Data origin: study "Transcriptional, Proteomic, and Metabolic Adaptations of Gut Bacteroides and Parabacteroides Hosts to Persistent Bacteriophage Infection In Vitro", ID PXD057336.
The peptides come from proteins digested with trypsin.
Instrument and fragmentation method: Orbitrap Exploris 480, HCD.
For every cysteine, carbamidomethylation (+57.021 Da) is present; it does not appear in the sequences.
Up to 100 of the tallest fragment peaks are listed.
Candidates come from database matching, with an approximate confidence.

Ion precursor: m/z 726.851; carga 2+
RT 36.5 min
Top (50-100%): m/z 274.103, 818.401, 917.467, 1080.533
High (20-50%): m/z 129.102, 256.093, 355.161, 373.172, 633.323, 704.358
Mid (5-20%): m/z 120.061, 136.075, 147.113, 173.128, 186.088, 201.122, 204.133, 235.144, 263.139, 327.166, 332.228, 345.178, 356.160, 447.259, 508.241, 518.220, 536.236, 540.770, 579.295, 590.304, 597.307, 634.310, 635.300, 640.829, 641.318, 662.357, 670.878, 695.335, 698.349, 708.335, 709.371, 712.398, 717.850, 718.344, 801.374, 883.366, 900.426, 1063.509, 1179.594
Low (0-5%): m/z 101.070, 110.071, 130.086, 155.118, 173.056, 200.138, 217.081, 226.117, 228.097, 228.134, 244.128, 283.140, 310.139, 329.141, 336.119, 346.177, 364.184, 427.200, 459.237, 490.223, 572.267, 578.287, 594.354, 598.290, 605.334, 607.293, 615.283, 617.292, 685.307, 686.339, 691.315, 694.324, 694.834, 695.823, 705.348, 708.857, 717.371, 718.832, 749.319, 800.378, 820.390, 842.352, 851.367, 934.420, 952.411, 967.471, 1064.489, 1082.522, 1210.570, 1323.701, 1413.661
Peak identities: {"y1 +K": 147.113, "y2 +G": 204.133, "y3 +K": 332.228, "y4 +D": 447.259, "y6 +GE": 633.323, "y7 +A": 704.358, "y8 +N": 818.401, "y9 +V": 917.467, "y9++": 459.237, "y10 +Y": 1080.533, "y10++": 540.770, "y11 +V": 1179.594, "y11++": 590.304, "y12++ +T": 640.829, "y13++ +D": 698.349, "b2 +GD": 173.056, "b3 +T": 274.103, "b4 +V": 373.172, "b5 +Y": 536.236, "b6 +V": 635.300, "b8 +NA": 820.390, "y1-H2O": 129.102, "y1-NH3": 130.086, "y7-H2O": 686.339, "y8-NH3": 801.374, "y10-NH3": 1063.509, "b3-H2O": 256.093, "b4-H2O": 355.161, "b5-H2O": 518.220, "b6-H2O": 617.292, "a4": 345.178, "a5": 508.241, "p-H2O++": 717.850, "p-NH3++": 718.344, "int TV-CO": 173.128, "int NA": 186.088, "int TV": 201.122, "int DT": 217.081, "int VY-CO": 235.144, "int DK": 244.128, "int VY": 263.139, "int TVY-H2O": 346.177, "int TVY": 364.184, "imm(Y)": 136.075}
Matches:
- GDTVYVNAGEDKGK | firm
Modifications: none | Formula: C61H97N17O24 | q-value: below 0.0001 | Residues the ladder does not order: G9-E10